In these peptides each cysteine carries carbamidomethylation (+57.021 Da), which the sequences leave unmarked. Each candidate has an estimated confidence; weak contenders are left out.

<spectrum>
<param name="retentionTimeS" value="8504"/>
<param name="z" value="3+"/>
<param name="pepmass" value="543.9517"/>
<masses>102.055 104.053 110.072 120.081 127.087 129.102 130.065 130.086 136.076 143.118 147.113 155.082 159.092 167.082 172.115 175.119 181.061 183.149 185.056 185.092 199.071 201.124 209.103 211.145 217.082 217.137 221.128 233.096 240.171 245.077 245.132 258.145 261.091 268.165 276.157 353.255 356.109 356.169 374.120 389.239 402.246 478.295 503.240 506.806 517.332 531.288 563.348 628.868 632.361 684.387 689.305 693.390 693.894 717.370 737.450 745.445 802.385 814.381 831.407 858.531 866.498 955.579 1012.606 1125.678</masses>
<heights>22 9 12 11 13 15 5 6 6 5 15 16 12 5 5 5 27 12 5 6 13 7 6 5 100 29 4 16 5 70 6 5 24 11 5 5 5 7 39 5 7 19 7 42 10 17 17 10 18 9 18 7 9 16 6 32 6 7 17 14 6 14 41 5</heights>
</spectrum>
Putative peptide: DEEMIGPIIDKLEK [99%]
PTMs: none; Chemical formula: C71H120N16O25S; Error: +0.1 ppm; Backbone bonds with an ion: 12 of 13; From protein: Obg-like ATPase 1 (OLA1, Q9NTK5); Order not shown by the fragments: D1-E2
Annotated peaks: 102.055 [imm. E] | 104.053 [imm. M] | 127.087 [int(GP-CO)] | 129.102 [y1-H2O] | 130.086 [y1-NH3] | 147.113 [y1] | 155.082 [int(GP)] | 183.149 [int(PI-CO)] | 211.145 [int(PI)] | 217.082 [a2] | 217.137 [int(MI-CO)] | 233.096 [int(EM-CO)] | 245.077 [b2] | 245.132 [int(MI)] | 258.145 [y2-H2O] | 261.091 [int(EM)] | 268.165 [int(IGP)] | 276.157 [y2] | 356.109 [b3-H2O] | 374.120 [b3] | 389.239 [y3] | 478.295 [y8^2] | 506.806 [y9^2] | 517.332 [y4] | 563.348 [y10^2] | 628.868 [y11^2] | 632.361 [y5] | 684.387 [y12-H2O^2] | 693.390 [y12^2] | 693.894 [y12^2 iso1] | 745.445 [y6] | 858.531 [y7] | 955.579 [y8] | 1012.606 [y9] | 1125.678 [y10]

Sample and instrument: Origin (species): Homo sapiens. Conditions of this sample: material: cell line. For digestion, trypsin was used. Dissociation method: HCD.